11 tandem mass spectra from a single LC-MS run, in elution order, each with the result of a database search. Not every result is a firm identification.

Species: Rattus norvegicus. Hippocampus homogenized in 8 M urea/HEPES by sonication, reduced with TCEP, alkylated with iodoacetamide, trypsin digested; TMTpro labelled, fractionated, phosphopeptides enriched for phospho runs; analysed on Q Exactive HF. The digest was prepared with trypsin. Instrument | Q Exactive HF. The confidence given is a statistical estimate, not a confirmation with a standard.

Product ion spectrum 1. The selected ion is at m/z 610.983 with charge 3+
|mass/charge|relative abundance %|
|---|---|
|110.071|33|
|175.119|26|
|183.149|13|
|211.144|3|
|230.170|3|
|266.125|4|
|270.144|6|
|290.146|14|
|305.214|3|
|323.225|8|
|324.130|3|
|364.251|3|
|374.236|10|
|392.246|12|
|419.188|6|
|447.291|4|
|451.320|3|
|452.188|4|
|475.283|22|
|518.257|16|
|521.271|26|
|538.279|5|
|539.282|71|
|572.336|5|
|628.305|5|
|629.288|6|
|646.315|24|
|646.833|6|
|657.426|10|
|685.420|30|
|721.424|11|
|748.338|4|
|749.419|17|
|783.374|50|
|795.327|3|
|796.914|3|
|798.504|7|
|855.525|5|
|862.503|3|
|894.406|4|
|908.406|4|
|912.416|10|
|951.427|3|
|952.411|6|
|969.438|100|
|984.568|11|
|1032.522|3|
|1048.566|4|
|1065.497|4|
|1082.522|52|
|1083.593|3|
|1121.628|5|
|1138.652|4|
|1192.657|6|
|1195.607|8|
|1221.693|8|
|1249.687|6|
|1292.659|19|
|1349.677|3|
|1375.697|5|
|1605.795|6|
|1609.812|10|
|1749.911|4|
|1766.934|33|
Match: [+304.2071]-SM[+15.9949]PLIGEHQVEDR (almost certain, 99%)
Modified residues: a TMTpro tag on the N-terminus and oxidation on M2; Bonds covered: 12 of 12; From protein: Synapsin-2 (Syn2, Q63537); Taxon: Rattus norvegicus; Termini: one end was not made by the enzyme
Annotation: 969.44 is y8 | 539.28 is b2 | 1082.52 is y9 | 783.37 is y6 | 110.07 is Imm-H | 685.42 is b4-CH4SO | 521.27 is b2-H2O | 175.12 is y1 | 646.32 is y5 | 475.28 is b2-CH4SO | 1292.66 is y11 | 749.42 is b4 | 518.26 is y4 | 290.15 is y2 | 183.15 is PL-CO internal | 392.25 is b1 | 984.57 is b7-CH4SO | 721.42 is a4 | 912.42 is y7 | 1195.61 is y10 | 798.50 is b5-CH4SO | 952.41 is y8-NH3 | 646.83 is y11(2+) | 1249.69 is b9-CH4SO | 419.19 is y3 | 629.29 is y5-NH3 | 855.53 is b6-CH4SO | 1375.70 is y12-CH4SO | 628.31 is y5-H2O | 572.34 is b3-CH4SO | 1121.63 is b8-CH4SO | 1048.57 is b7 | 266.13 is HQ internal | 1065.50 is y9-NH3 | 452.19 is GEHQ internal | 894.41 is y7-H2O | 324.13 is GEH internal | 364.25 is a1 | 305.21 is tag ion | 951.43 is y8-H2O | 211.14 is PL internal | 862.50 is b5

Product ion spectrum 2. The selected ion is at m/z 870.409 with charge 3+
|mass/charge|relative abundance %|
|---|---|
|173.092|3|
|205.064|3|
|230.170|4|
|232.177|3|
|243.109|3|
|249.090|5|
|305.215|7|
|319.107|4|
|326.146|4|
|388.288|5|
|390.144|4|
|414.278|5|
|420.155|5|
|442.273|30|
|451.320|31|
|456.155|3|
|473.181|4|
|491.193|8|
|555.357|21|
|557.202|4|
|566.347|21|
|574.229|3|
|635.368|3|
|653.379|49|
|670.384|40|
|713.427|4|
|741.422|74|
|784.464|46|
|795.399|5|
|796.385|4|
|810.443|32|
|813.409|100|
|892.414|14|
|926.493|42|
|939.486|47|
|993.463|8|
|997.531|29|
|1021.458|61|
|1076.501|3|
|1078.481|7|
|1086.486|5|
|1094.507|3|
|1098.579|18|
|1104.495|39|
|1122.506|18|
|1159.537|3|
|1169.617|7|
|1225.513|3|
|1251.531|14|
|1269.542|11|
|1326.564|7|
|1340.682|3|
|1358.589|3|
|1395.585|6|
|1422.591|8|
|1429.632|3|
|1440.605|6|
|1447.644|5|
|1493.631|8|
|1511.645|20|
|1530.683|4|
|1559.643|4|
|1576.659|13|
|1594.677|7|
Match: [+304.2071]-HLDAC[+47.9847]ETM[+15.9949]GNATAIC[+57.0215]SDK[+304.2071] (highly likely, 90%)
Modified residues: a TMTpro tag on the N-terminus, trioxidation on C5, oxidation on M8, carbamidomethylation on C15 and a TMTpro tag on K18; Bonds covered: 17 of 17
Annotation: 813.41 is y4 | 741.42 is b4 | 1021.46 is b6 | 653.38 is y3 | 926.49 is y5 | 670.38 is b3 | 1104.50 is b7-H2O | 451.32 is y1 | 442.27 is b1 | 997.53 is y6 | 566.35 is y2 | 555.36 is b2 | 1511.65 is b11 | 1122.51 is b7 | 1098.58 is y7 | 1251.53 is b8-H2O | 892.41 is b5 | 1269.54 is b8 | 1422.59 is b10-H2O | 993.46 is a6 | 1493.63 is b11-H2O | 305.22 is tag ion | 1594.68 is b12-H2O | 1326.56 is b9 | 1169.62 is y8 | 1440.61 is b10 | 420.16 is TM[+15.9949]GN internal | 414.28 is a1 | 795.40 is y4-H2O | 1447.64 is b11-CH4SO | 249.09 is TM[+15.9949] internal | 390.14 is M[+15.9949]GNA internal | 796.39 is y4-NH3 | 319.11 is M[+15.9949]GN internal | 713.43 is a4 | 243.11 is GNA internal | 1340.68 is y10 | 173.09 is AT internal | 1094.51 is a7 | 635.37 is y3-H2O | 205.06 is M[+15.9949]G internal

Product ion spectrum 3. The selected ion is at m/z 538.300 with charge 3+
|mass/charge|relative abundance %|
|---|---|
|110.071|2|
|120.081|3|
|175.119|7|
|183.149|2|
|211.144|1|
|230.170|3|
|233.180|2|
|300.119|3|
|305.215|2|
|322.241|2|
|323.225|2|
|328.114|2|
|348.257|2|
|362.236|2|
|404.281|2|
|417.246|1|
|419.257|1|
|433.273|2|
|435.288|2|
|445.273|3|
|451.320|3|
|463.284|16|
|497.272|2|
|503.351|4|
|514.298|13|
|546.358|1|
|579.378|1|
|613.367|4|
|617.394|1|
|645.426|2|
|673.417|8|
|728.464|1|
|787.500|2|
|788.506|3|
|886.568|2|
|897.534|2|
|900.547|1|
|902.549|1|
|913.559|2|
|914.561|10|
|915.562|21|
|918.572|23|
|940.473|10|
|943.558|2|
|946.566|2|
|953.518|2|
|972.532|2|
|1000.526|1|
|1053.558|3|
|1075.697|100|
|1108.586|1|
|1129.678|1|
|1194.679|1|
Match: [+304.2071]-GTPLDT[-18.0106]EVPLER (about even, 50%); else [+304.2071]-GTPLDTE[-18.0106]VPLER (less likely, 20%); else [+304.2071]-GTPLD[-18.0106]TEVPLER (less likely, 15%)
The doubt is over which residue is modified.
From protein: Pyruvate carboxylase, mitochondrial (Pc, P52873); Taxon: Rattus norvegicus
Annotation, taking the likeliest candidate: 463.28 is b2 | 514.30 is y4 | 940.47 is y8 | 673.42 is b4 | 175.12 is y1 | 613.37 is y5 | 445.27 is b2-H2O | 1053.56 is y9 | 972.53 is a7 | 362.24 is b1 | 305.22 is tag ion | 435.29 is a2 | 497.27 is y4-NH3 | 328.11 is DT[-18.0106]E internal | 645.43 is a4 | 1000.53 is b7 | 417.25 is y3

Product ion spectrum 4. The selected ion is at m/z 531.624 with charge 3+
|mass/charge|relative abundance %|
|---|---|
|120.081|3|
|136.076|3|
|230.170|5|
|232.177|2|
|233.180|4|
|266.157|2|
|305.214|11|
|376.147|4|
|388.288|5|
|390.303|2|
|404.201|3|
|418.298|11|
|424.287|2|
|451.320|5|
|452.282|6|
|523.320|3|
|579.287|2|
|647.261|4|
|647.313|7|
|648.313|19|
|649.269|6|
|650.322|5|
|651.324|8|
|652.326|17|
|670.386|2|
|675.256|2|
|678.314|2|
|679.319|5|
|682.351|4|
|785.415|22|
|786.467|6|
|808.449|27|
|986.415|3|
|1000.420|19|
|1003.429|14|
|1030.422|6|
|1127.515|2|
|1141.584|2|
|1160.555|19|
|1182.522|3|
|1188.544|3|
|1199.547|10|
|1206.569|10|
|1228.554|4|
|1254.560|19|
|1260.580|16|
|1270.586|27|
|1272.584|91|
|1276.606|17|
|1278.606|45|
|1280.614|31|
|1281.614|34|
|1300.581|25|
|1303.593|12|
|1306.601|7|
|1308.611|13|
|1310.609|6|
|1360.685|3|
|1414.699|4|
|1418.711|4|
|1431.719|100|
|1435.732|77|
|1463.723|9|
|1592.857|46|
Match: [+304.2071]-FAFDYATK[+304.2071] with a sodium ion in place of a proton (+21.982 Da) (unlocalised) (about even, 40%)
Annotation: 1592.86 is parent | 305.21 is tag ion | 452.28 is b1 | 786.47 is y4 | 451.32 is y1 | 523.32 is b2 | 120.08 is Imm-F | 136.08 is Imm-Y | 670.39 is b3 | 1141.58 is y7 | 424.29 is a1

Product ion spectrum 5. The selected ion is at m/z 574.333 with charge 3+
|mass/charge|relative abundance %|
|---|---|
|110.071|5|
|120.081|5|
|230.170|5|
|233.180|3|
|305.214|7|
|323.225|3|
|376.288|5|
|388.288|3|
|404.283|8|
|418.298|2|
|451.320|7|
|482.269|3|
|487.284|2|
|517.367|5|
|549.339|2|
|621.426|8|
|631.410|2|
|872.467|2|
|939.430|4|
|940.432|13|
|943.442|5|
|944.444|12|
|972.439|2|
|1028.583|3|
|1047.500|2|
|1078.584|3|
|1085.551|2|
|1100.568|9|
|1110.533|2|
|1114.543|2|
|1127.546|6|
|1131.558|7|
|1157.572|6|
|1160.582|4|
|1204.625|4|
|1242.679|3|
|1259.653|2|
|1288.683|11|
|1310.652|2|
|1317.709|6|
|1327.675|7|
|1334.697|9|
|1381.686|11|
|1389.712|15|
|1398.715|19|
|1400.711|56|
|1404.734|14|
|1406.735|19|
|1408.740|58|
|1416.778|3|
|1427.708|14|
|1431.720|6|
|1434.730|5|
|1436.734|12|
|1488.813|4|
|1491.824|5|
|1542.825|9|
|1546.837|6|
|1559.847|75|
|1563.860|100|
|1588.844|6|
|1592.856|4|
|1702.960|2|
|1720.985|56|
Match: [+304.2071]-VINAFNDGLK[+304.2071] plus a sodium ion in place of a proton (+21.982 Da), site not determined (about even, 40%)
Annotation: 1720.99 is parent | 1100.57 is b7 | 404.28 is b1 | 621.43 is y3 | 305.21 is tag ion | 451.32 is y1 | 1317.71 is y9 | 376.29 is a1 | 517.37 is b2 | 120.08 is Imm-F | 1204.63 is y8 | 631.41 is b3

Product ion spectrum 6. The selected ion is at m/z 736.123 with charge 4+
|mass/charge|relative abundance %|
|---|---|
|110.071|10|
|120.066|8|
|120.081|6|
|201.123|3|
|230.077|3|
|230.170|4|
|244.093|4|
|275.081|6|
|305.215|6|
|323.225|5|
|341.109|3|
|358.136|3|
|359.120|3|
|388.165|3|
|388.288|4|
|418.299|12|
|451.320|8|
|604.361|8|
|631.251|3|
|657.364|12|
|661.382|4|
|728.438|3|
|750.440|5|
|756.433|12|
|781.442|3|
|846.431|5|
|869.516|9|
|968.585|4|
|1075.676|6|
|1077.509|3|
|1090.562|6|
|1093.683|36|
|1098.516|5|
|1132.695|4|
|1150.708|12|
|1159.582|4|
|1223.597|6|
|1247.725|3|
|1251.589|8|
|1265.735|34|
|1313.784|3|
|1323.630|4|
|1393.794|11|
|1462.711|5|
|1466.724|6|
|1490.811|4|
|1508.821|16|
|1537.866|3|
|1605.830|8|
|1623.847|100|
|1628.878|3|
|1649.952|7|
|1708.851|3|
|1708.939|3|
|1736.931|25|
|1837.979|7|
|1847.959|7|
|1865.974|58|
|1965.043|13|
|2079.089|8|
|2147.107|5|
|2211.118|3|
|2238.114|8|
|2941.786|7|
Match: [+304.2071]-LEGGK[+304.2071]GDQDDLEVNC[+57.0215]LQN[+0.9840]NLT (about even, 40%); else [+304.2071]-LEGGK[+304.2071]GDQDDLEVNC[+57.0215]LQNN[+0.9840]LT (less likely, 35%); else [+304.2071]-LEGGK[+304.2071]GDQDDLEVNC[+57.0215]LQ[+0.9840]NNLT (less likely, 10%)
From protein: Chondroitin sulfate proteoglycan 5 (Cspg5, Q9ERQ6); Taxon: Rattus norvegicus
Annotation, taking the likeliest candidate: 1623.85 is b10 | 1865.97 is b12 | 1093.68 is b5 | 1265.74 is b7 | 1736.93 is b11 | 1508.82 is b9 | 1965.04 is b13 | 1150.71 is b6 | 418.30 is b1 | 1393.79 is b8 | 604.36 is b3 | 1605.83 is b10-H2O | 2079.09 is b14 | 120.07 is y1 | 1847.96 is b12-H2O | 1837.98 is a12 | 275.08 is NC[+57.0215] internal | 1075.68 is b5-H2O | 305.22 is tag ion | 1490.81 is b9-H2O | 244.09 is DQ internal | 1132.70 is b6-H2O | 661.38 is b4 | 230.08 is N[+0.9840]N internal | 388.17 is NC[+57.0215]L internal | 1247.73 is b7-H2O | 359.12 is DQD internal | 358.14 is QN[+0.9840]N internal | 1708.94 is a11

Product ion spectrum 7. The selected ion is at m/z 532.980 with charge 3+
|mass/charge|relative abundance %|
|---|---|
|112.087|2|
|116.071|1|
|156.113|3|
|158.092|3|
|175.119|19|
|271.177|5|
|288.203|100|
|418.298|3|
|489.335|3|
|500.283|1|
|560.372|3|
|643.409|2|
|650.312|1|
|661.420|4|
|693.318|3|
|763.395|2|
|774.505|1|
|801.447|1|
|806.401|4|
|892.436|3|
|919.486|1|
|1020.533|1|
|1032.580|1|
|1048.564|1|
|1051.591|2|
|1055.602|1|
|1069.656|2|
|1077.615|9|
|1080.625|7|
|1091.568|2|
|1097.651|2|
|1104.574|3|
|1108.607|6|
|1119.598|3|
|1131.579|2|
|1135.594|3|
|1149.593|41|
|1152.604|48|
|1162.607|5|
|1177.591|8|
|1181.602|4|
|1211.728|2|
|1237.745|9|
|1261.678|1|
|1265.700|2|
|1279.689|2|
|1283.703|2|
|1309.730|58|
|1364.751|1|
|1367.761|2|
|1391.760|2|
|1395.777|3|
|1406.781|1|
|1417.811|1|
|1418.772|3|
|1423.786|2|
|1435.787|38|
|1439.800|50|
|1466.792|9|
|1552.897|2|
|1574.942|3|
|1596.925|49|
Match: unassigned

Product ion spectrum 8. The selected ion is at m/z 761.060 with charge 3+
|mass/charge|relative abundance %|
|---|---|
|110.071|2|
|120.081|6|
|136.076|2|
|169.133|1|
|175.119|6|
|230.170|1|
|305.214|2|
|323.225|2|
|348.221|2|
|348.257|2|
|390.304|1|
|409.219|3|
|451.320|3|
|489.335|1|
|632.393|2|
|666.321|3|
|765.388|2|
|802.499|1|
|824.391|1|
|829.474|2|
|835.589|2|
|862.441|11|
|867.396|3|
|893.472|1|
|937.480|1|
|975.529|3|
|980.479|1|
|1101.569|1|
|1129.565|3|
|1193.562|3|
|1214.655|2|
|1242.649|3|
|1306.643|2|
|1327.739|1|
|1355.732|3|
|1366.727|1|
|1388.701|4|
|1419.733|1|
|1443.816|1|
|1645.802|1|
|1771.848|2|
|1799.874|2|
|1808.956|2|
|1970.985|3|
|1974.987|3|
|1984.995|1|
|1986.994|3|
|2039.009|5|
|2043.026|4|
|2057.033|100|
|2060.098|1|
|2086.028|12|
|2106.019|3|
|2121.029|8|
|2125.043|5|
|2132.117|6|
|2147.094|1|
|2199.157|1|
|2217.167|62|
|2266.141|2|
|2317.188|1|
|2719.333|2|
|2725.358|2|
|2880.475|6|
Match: [+304.2071]-LAM[+15.9949]QEFMILPVGAESFR with a sodium ion in place of a proton (+21.982 Da) (unlocalised) (about even, 40%)
Annotation: 862.44 is y8 | 120.08 is Imm-F | 175.12 is y1 | 1242.65 is b8-CH4SO | 409.22 is y3 | 975.53 is y9 | 1193.56 is b7 | 1129.57 is b7-CH4SO | 1355.73 is b9-CH4SO | 666.32 is y6 | 1799.87 is y16-CH4SO | 305.21 is tag ion | 1306.64 is b8 | 765.39 is y7 | 1808.96 is b14-CH4SO | 1366.73 is y12 | 1645.80 is y14 | 1419.73 is b9 | 489.34 is b2 | 390.30 is a1

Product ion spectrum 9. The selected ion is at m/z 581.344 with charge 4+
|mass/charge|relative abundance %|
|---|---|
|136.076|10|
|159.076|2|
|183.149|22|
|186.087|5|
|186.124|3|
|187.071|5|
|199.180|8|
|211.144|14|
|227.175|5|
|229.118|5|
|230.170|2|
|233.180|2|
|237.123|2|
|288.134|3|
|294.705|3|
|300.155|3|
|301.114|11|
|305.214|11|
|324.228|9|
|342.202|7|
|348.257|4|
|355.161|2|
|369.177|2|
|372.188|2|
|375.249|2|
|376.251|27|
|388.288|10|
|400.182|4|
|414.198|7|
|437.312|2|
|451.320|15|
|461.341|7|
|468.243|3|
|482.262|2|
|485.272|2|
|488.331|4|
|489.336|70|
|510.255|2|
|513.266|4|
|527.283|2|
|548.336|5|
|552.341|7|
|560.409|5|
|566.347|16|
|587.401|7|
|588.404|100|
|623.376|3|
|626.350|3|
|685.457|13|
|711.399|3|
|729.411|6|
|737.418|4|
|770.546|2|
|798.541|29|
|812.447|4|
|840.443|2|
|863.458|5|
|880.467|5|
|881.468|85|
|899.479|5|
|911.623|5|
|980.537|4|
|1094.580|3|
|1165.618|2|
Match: [+304.2071]-AIVPILLDANVST[-18.0106]YDK[+304.2071] (more likely than not, 70%); else [+304.2071]-AIVPILLDANVS[-18.0106]TYDK[+304.2071] (less likely, 20%)
The doubt is over which residue is modified.
From protein: Syntaxin-binding protein 1 (Stxbp1, P61765); Taxon: Rattus norvegicus
Annotation, taking the likeliest candidate: 588.40 is b3 | 881.47 is y5-H2O | 489.34 is b2 | 798.54 is b5 | 376.25 is b1 | 183.15 is PI-CO internal | 566.35 is y2 | 451.32 is y1 | 211.14 is PI internal | 685.46 is b4 | 301.11 is DAN internal | 305.21 is tag ion | 136.08 is Imm-Y | 324.23 is PIL internal | 199.18 is IL-CO internal | 552.34 is PILLD internal | 342.20 is LLD internal | 414.20 is LDAN internal | 461.34 is a2 | 729.41 is y3 | 186.09 is AN internal | 560.41 is a3 | 187.07 is DA internal | 899.48 is y5 | 911.62 is b6 | 227.18 is IL internal | 229.12 is LD internal | 548.34 is y2-H2O | 400.18 is DANV internal | 980.54 is y6-H2O | 812.45 is y4 | 348.26 is a1 | 711.40 is y3-H2O | 300.16 is LDA internal | 1094.58 is y7-H2O | 623.38 is PILLDA internal | 770.55 is a5 | 159.08 is DA-CO internal | 372.19 is ANVS internal | 437.31 is PILL internal | 1165.62 is y8-H2O

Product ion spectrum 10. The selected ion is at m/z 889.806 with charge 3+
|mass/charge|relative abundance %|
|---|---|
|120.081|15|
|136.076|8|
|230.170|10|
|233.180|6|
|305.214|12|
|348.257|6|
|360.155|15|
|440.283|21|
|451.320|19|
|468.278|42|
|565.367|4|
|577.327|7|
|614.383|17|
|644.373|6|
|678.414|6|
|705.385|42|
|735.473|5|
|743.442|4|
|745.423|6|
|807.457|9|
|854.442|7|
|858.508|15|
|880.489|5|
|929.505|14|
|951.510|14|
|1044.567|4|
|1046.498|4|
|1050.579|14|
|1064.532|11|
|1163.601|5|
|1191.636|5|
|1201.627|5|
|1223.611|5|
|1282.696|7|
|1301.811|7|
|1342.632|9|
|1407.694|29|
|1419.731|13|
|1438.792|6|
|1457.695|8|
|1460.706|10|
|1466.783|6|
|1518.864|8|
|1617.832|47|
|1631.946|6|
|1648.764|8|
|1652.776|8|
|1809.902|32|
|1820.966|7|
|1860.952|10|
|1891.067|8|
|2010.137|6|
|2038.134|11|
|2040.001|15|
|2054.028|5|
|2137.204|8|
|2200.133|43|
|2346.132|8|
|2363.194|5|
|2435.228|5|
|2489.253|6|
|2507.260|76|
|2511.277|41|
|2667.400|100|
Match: [+304.2071]-YPLESGVPLPSPMDLMYK[+304.2071], carrying a sodium ion in place of a proton (+21.982 Da) at an undetermined site (highly likely, 90%)
From protein: 1-phosphatidylinositol 4,5-bisphosphate phosphodiesterase beta-1 (Plcb1, P10687); Taxon: Rattus norvegicus
Annotation: 2667.40 is parent | 1617.83 is y11 | 2200.13 is y17 | 468.28 is b1 | 1809.90 is b14 | 1407.69 is y9 | 440.28 is a1 | 451.32 is y1 | 614.38 is y2 | 858.51 is y4 | 1050.58 is b7 | 951.51 is b6 | 305.21 is tag ion | 1860.95 is y14 | 807.46 is b4 | 136.08 is Imm-Y | 745.42 is y3 | 678.41 is b3 | 1223.61 is y7 | 2054.03 is b16

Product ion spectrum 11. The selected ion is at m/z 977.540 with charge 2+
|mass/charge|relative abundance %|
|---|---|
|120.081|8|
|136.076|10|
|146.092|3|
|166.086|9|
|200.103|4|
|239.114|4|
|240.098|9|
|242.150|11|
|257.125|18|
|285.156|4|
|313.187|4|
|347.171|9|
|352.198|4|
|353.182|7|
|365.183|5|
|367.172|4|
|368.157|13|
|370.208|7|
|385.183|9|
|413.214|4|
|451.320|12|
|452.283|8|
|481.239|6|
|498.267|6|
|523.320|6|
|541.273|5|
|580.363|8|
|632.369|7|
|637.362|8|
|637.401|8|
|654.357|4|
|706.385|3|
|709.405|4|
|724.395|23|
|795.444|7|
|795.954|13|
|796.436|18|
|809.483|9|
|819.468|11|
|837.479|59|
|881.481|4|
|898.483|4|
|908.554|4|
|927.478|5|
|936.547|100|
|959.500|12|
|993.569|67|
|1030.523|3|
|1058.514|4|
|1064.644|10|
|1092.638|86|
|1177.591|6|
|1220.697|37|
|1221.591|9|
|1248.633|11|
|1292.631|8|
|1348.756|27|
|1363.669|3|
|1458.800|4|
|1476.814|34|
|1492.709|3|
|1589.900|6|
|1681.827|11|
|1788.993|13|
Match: [+304.2071]-FANSLVGVQQQLQAF (almost certain, 99%)
Modified residues: a TMTpro tag on the N-terminus; Bonds covered: 13 of 14; From protein: Spectrin beta chain (Sptbn1, A6JQC5); Taxon: Rattus norvegicus; Termini: one end was not made by the enzyme
Annotation: 936.55 is b6 | 1092.64 is b8 | 993.57 is b7 | 837.48 is b5 | 1220.70 is b9 | 1476.81 is b11 | 1348.76 is b10 | 724.40 is b4 | 257.13 is QQ internal | 1788.99 is b14 | 242.15 is QL internal | 819.47 is b5-H2O | 1064.64 is a8 | 166.09 is y1 | 385.18 is QQQ internal | 347.17 is y3-H2O | 809.48 is a5 | 452.28 is b1 | 637.36 is b3 | 120.08 is Imm-F | 370.21 is QQL internal | 523.32 is b2 | 498.27 is QQQL internal | 1589.90 is b12 | 365.18 is y3 | 285.16 is GVQ internal | 200.10 is QA internal | 908.55 is a6 | 413.21 is GVQQ internal | 1458.80 is b11-H2O | 313.19 is LQA internal | 706.39 is b4-H2O